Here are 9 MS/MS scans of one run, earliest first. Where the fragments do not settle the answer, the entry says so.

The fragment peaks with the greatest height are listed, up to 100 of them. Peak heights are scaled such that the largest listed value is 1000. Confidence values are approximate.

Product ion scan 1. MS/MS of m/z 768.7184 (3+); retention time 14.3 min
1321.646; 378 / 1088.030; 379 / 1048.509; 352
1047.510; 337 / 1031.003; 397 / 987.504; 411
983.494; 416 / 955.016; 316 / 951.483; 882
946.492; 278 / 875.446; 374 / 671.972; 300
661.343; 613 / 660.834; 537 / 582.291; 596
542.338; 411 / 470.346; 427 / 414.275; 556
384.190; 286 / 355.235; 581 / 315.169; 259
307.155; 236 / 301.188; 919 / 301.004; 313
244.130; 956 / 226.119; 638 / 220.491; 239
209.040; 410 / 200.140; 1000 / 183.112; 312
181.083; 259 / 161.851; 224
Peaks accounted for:
660.834	y11^2
951.483	y16^2
1088.030	y19^2
244.130	b2
983.494	b9
226.119	b2-H2O
384.190	b4-H2O
582.291	internal-PQQLD
Best match: KDSAPQQLDQGSEESKFRPR via the M+1 peak, tentative

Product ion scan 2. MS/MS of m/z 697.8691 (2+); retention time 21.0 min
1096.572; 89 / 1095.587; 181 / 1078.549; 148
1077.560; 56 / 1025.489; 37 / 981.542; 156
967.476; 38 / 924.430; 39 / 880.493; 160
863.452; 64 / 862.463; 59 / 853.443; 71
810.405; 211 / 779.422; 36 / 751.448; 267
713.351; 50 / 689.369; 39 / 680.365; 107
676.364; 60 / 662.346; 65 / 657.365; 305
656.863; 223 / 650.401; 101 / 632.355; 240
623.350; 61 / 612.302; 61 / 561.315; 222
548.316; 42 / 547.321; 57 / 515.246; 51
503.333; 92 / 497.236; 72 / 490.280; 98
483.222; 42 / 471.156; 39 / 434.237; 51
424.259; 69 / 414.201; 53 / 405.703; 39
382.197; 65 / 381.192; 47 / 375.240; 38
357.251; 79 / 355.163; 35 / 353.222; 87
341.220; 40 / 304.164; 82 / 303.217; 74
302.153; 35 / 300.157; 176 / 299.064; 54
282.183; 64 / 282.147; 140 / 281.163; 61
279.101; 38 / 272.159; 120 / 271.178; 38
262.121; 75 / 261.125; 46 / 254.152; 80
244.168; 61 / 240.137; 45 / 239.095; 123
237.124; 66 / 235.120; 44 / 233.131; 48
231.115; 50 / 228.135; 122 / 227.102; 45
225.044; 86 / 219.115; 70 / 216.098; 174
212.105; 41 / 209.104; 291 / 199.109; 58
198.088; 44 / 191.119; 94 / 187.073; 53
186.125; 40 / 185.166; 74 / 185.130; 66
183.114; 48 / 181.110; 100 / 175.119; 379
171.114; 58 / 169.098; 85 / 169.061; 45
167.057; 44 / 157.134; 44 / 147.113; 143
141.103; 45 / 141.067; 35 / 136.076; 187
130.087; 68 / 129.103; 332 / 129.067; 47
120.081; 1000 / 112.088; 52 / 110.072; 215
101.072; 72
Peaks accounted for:
147.113	y1
303.217	y2
503.333	y4
650.401	y5
751.448	y6
880.493	y7
981.542	y8
1095.587	y9
187.073	b2
300.157	b3
414.201	b4
515.246	b5
129.103	y1-H2O
130.087	y1-NH3
1078.549	y9-NH3
169.061	b2-H2O
282.147	b3-H2O
497.236	b5-H2O
272.159	a3
112.088	imm. R-NH3
120.081	imm. F
Best match: (fo)-GTLNTETFTVRK, good

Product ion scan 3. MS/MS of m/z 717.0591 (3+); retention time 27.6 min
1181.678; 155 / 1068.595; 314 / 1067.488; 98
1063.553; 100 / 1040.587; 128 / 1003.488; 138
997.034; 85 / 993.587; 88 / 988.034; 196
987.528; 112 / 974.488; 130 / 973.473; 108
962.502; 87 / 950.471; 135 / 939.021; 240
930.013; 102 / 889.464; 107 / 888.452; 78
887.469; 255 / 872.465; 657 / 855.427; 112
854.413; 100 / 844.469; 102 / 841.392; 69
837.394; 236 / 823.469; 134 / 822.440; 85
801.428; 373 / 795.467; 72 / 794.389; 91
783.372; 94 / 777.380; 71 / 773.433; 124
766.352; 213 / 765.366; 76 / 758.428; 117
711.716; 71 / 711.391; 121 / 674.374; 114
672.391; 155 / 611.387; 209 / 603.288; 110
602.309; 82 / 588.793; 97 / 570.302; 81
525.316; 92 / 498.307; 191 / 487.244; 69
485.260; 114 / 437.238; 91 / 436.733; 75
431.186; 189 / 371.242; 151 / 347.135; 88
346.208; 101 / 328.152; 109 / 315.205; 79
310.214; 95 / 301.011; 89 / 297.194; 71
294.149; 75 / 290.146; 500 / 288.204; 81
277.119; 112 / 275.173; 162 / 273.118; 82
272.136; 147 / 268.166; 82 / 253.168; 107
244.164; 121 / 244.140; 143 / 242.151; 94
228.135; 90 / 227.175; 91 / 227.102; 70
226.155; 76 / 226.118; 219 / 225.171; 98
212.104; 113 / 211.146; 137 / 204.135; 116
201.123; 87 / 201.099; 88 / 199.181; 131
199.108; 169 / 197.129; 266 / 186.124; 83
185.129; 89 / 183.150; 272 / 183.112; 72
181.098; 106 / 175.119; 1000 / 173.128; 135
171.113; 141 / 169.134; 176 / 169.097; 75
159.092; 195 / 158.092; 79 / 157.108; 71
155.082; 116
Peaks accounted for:
175.119	y1
290.146	y2
783.372	y6
854.413	y7
674.374	y12^2
889.464	y16^2
371.242	b3
186.124	b3^2
525.316	b5
672.391	b6
801.428	b7
872.465	b8
436.733	b8^2
485.260	b9^2
1068.595	b10
1181.678	b11
930.013	b17^2
987.528	b18^2
157.108	y1-H2O
158.092	y1-NH3
272.136	y2-H2O
273.118	y2-NH3
603.288	y5-NH3
765.366	y6-H2O
766.352	y6-NH3
837.394	y7-NH3
950.471	y8-NH3
1063.553	y9-NH3
253.168	b2-NH3
773.433	a7
844.469	a8
1040.587	a10
155.082	internal-PG
169.097	internal-AP
169.134	internal-PV-CO
171.113	internal-TP-CO
181.098	internal-TP-H2O
185.129	internal-LA
197.129	internal-PV
199.108	internal-TP
199.181	internal-LL-CO
227.175	internal-LL
244.140	internal-SR
268.166	internal-APV
277.119	internal-FE
310.214	internal-PVL
437.238	b8^2+i
988.034	b18^2+i
Best match: RLTPGFEAPVLLAYSSRN(deam)R via the M+1 peak, good

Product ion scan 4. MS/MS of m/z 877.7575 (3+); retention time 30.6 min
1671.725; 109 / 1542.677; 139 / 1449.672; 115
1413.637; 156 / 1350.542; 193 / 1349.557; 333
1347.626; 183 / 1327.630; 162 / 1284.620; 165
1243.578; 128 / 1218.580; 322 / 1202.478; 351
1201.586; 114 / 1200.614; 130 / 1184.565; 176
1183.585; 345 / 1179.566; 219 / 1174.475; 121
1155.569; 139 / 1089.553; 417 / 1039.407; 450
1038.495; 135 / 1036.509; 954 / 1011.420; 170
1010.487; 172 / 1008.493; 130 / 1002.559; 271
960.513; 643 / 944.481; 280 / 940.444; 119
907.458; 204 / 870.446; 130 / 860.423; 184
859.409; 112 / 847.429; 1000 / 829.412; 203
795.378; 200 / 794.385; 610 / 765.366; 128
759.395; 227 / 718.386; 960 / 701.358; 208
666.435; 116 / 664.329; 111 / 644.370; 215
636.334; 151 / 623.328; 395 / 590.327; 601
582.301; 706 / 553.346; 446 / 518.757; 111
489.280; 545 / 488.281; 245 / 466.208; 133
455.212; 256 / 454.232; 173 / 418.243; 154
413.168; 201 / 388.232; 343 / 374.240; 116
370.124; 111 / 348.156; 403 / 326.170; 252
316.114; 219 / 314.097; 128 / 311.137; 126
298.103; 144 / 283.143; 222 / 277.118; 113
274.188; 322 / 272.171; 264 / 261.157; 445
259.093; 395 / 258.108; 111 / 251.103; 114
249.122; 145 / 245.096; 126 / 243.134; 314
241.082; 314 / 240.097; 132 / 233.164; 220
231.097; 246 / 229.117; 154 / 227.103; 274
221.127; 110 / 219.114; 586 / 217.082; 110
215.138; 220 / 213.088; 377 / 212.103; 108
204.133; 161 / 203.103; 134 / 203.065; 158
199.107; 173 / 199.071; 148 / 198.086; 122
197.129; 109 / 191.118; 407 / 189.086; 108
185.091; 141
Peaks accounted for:
274.188	y2
388.232	y3
489.280	y4
590.327	y5
718.386	y6
847.429	y7
960.513	y8
1089.553	y9
1347.626	y11
582.301	b5
794.385	b7
907.458	b8
454.232	b8^2
1036.509	b9
518.757	b9^2
1183.585	b10
1284.620	b11
701.358	y6-NH3
829.412	y7-H2O
1201.586	y10-NH3
283.143	b5-NH3^2
326.170	internal-PDL
455.212	internal-EPDL
Best match: ARQPEPDLEFTEEELEQTTNVR, firm

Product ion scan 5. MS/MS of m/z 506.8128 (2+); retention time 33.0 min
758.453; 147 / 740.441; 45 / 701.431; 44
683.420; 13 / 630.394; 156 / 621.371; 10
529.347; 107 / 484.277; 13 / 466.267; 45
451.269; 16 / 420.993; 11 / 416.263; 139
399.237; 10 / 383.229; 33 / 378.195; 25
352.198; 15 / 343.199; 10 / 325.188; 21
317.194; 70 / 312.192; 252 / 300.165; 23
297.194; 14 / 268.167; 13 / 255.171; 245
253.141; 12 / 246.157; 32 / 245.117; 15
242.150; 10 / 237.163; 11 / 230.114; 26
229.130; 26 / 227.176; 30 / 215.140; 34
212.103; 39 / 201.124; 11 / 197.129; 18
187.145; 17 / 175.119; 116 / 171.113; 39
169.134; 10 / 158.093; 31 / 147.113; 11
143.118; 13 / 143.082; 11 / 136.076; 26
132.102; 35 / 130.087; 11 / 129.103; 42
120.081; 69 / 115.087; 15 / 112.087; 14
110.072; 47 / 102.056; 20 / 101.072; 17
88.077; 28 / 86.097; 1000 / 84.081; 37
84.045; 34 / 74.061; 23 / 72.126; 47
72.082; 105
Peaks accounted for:
175.119	y1
246.157	y2
317.194	y3
416.263	y4
529.347	y5
630.394	y6
701.431	y7
758.453	y8
255.171	b2
312.192	b3
383.229	b4
484.277	b5
158.093	y1-NH3
229.130	y2-NH3
300.165	y3-NH3
399.237	y4-NH3
683.420	y7-H2O
740.441	y8-H2O
237.163	b2-H2O
466.267	b5-H2O
227.176	a2
115.087	internal-AA-CO
143.082	internal-AA
143.118	internal-LG-CO
171.113	internal-LG
187.145	internal-TI-CO
197.129	internal-TI-H2O
212.103	internal-GAT-H2O
215.140	internal-TI
230.114	internal-GAT
242.150	internal-LGA
343.199	internal-LGAT
72.082	imm. V
74.061	imm. T
86.097	imm. L/I
112.087	imm. R-NH3
Best match: (fo)-ILGATIVAAR, good

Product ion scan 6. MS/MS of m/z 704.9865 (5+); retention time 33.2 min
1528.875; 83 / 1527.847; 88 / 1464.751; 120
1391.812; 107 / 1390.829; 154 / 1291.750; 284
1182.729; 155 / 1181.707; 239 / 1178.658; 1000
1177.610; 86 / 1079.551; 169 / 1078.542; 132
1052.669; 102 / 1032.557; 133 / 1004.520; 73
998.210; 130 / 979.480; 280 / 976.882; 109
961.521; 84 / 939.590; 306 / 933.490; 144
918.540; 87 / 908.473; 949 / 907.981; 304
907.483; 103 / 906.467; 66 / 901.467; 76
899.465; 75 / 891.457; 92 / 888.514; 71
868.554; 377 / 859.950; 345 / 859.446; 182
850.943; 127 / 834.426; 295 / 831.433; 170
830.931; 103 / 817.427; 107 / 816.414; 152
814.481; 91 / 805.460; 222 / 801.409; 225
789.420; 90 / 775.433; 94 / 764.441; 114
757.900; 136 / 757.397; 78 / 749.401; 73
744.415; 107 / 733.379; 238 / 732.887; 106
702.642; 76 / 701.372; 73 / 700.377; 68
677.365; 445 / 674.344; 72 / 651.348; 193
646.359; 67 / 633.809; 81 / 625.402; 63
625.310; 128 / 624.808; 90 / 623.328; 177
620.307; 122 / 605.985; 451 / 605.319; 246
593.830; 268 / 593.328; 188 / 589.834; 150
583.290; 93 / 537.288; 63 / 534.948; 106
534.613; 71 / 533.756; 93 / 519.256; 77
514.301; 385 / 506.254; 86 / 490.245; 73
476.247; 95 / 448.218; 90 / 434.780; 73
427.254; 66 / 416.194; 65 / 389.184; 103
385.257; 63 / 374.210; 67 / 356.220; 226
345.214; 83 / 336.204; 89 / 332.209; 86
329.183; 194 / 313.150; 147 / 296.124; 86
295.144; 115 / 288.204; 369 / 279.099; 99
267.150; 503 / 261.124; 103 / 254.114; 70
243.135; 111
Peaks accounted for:
288.204	y2
514.301	y4
677.365	y5
805.460	y6
918.540	y7
1178.658	y9
589.834	y9^2
1291.750	y10
764.441	y12^2
329.183	b3
817.427	b9-H2O
313.150	internal-NPT
336.204	internal-VVH
374.210	internal-LPY
Best match: TINPTPGGPDREPLM(ox)VTVVHVLPYLKYPELR via the M+3 peak, good

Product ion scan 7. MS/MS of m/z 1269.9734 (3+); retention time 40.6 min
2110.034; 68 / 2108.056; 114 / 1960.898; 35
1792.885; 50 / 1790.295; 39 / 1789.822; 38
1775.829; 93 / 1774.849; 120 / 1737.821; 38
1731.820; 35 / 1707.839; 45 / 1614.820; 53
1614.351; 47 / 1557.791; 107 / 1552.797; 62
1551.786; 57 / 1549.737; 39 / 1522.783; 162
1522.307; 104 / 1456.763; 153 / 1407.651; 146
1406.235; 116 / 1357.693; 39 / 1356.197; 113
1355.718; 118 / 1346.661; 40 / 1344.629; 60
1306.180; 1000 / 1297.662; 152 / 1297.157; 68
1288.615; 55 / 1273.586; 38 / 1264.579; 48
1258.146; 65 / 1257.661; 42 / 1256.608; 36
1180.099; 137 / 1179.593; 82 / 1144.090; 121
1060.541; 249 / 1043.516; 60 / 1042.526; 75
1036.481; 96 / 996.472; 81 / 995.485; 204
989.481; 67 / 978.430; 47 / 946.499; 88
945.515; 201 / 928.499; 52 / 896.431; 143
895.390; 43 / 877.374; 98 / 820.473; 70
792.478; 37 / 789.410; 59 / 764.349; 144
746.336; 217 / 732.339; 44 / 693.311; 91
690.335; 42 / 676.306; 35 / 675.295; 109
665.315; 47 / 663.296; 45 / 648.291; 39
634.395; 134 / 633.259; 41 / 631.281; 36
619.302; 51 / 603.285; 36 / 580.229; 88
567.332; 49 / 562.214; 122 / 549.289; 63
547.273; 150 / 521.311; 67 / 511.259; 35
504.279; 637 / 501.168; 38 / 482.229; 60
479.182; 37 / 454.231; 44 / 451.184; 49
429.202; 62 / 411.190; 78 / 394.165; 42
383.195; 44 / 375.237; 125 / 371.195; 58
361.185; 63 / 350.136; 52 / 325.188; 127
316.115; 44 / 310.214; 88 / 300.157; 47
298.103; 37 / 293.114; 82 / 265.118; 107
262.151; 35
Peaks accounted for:
262.151	y2
375.237	y3
504.279	y4
619.302	y5
690.335	y6
789.410	y7
945.515	y8
1060.541	y9
896.431	y15^2
989.481	y16^2
1144.090	y19^2
1179.593	y20^2
1257.661	y22^2
1306.180	y23^2
1355.718	y24^2
1406.235	y25^2
1456.763	y26^2
1557.791	y28^2
1614.351	y29^2
265.118	b2
394.165	b3
451.184	b4
580.229	b5
693.311	b6
764.349	b7
895.390	b8
928.499	y8-NH3
1042.526	y9-H2O
1043.516	y9-NH3
1344.629	y11-NH3
1774.849	y15-NH3
1960.898	y16-NH3
1297.157	y23-H2O^2
1297.662	y23-NH3^2
562.214	b5-H2O
675.295	b6-H2O
746.336	b7-H2O
877.374	b8-H2O
978.430	b9-H2O
1707.839	b31-H2O^2
665.315	a6
293.114	internal-YE
298.103	internal-EGE-H2O
300.157	internal-GEL
310.214	internal-PVL
316.115	internal-EGE
325.188	internal-PGVA
350.136	internal-YEG
371.195	internal-GELA
429.202	internal-EGEL
479.182	internal-YEGE
521.311	internal-PGVAPV
732.339	internal-PFSVWD
1180.099	y20^2+i
Best match: TYEGELAMTTVPGVAPVLWPFSVWDDRVADELSR via the M+1 peak, firm

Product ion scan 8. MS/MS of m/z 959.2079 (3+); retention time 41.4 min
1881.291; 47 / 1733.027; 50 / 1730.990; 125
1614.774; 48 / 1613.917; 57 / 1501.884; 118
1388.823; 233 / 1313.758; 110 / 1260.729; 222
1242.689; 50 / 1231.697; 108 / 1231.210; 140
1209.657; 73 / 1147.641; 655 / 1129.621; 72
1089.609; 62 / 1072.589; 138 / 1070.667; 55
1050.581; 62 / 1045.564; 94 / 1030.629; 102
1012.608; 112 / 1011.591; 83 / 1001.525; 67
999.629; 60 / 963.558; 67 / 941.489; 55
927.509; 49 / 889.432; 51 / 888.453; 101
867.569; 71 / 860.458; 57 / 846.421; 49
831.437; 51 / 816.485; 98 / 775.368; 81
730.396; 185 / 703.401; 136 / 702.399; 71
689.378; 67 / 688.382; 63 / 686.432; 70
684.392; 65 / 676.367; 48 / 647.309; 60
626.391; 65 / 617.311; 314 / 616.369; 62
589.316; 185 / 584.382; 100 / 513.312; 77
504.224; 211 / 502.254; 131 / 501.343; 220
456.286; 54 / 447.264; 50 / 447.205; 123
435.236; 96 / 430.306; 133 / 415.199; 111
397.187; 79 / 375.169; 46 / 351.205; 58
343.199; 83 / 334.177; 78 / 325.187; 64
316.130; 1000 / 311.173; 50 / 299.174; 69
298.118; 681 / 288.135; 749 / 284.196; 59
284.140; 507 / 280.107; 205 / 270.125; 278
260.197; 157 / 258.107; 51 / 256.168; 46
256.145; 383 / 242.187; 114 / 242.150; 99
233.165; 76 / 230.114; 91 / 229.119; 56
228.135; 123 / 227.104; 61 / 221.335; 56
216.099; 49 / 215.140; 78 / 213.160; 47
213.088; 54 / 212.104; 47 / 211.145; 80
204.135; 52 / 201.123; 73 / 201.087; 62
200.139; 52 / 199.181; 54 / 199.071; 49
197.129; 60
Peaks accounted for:
260.197	y2
430.306	y4
501.343	y5
616.369	y6
703.401	y7
816.485	y8
963.558	y9
1050.581	y10
1147.641	y11
1260.729	y12
1388.823	y13
1501.884	y14
1730.990	y16
316.130	b2
415.199	b3
242.187	y2-H2O
343.199	y7-H2O^2
1129.621	y11-H2O
298.118	b2-H2O
397.187	b3-H2O
288.135	a2
197.129	internal-VP
201.123	internal-LS
211.145	internal-LP
212.104	internal-TQ-H2O
215.140	internal-IT
230.114	internal-TQ
242.150	internal-QL
256.145	internal-PW-CO
284.140	internal-PW
284.196	internal-GLI
334.177	internal-YGL
447.205	internal-PWY
447.264	internal-YGLI
456.286	internal-LITQ
504.224	internal-PWYG
617.311	internal-PWYGL
647.309	internal-PSFLSD
730.396	internal-PWYGLI
Best match: EWVPWYGLITQLKLPSFLSDAGILK via the M+1 peak, firm

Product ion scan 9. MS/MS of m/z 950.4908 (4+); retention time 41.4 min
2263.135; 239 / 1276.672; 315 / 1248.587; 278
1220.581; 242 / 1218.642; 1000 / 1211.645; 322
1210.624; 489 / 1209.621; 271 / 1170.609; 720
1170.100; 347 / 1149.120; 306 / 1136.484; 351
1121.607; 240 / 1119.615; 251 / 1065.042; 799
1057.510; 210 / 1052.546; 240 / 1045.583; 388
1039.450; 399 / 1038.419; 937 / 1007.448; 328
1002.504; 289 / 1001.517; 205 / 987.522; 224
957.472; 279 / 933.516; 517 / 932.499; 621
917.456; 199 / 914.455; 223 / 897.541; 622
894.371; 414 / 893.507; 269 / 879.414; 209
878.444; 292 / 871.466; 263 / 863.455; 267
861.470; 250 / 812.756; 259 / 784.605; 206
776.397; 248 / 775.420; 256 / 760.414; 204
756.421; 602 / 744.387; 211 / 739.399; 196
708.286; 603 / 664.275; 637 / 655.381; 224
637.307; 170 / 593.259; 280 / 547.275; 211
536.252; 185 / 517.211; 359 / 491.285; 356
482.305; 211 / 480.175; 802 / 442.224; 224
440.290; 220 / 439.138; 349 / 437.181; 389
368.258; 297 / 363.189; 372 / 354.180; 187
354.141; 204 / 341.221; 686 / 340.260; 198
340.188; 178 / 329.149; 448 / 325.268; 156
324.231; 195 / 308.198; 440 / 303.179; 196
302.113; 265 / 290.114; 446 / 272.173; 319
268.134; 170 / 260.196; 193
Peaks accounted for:
1220.581	y10
1065.042	y18^2
1170.100	y20^2
1218.642	y21^2
812.756	y21^3
354.141	b3
517.211	b4
664.275	b5
1038.419	b8
1248.587	b10
1209.621	y21-H2O^2
308.198	internal-LPP
324.231	internal-PLL
547.275	internal-GRFW
1170.609	y20^2+i
Best match: TDHYFPNYPLLPPLPGSFLLFFEPGRFWASDR via the M+2 peak, good

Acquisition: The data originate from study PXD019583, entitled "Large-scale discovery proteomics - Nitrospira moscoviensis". Sample origin: Nitrospira moscoviensis. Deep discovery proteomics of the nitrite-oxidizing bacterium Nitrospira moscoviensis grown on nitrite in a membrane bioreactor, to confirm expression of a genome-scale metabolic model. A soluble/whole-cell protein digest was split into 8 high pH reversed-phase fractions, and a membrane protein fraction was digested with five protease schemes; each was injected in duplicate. Experimental condition: strain: M-1; genome: NZ_CP011801.1; material: cells; medium: NOB mineral salts medium with nitrite; setting: membrane bioreactor, steady state; extract: membrane protein fraction (DDM solubilised). Enzymatic digestion was performed using trypsin. Mass spectrometer used: Q Exactive.